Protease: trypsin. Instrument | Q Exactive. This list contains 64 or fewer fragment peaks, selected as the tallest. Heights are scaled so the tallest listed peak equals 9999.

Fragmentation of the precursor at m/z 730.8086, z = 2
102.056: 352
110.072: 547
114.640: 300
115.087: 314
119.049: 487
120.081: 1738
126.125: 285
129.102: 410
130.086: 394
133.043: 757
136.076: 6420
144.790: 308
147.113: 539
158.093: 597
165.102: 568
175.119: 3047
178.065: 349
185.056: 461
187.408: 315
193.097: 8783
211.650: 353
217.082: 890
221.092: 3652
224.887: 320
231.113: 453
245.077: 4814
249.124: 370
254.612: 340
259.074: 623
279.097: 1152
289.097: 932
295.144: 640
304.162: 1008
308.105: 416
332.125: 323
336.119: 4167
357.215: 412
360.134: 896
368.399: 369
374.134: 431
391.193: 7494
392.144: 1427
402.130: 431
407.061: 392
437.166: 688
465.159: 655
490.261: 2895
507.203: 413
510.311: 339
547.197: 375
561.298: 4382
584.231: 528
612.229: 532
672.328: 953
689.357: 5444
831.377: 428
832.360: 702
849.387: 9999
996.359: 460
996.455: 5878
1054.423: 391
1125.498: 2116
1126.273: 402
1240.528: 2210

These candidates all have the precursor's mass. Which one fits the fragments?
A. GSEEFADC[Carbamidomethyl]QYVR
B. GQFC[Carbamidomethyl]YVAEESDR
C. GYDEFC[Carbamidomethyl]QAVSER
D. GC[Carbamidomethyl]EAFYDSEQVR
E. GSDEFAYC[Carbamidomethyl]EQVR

GYDEFC[Carbamidomethyl]QAVSER, option C. Series b and y, matched ions: 1 for A, 1 for B, 14 for C, 1 for D and 1 for E.

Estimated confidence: secure, 99%
Peak identities: [(102.06, "Imm-E"), (120.08, "Imm-F"), (133.04, "Imm-C(cam)"), (136.08, "Imm-Y"), (158.09, "y1-NH3"), (175.12, "y1"), (193.10, "a2"), (217.08, "internal SE"), (221.09, "b2"), (245.08, "internal DE"), (279.10, "internal YD"), (289.10, "internal C[Carbamidomethyl]Q"), (304.16, "y2"), (308.11, "internal FC[Carbamidomethyl]"), (336.12, "b3"), (360.13, "internal C[Carbamidomethyl]QA"), (374.13, "internal DEF-H2O"), (391.19, "y3"), (392.14, "internal DEF"), (437.17, "a4"), (465.16, "b4"), (490.26, "y4"), (507.20, "internal FC[Carbamidomethyl]QA"), (561.30, "y5"), (584.23, "a5"), (612.23, "b5"), (672.33, "y6-NH3"), (689.36, "y6"), (831.38, "y7-H2O"), (832.36, "y7-NH3"), (849.39, "y7"), (996.46, "y8"), (1125.50, "y9"), (1240.53, "y10")]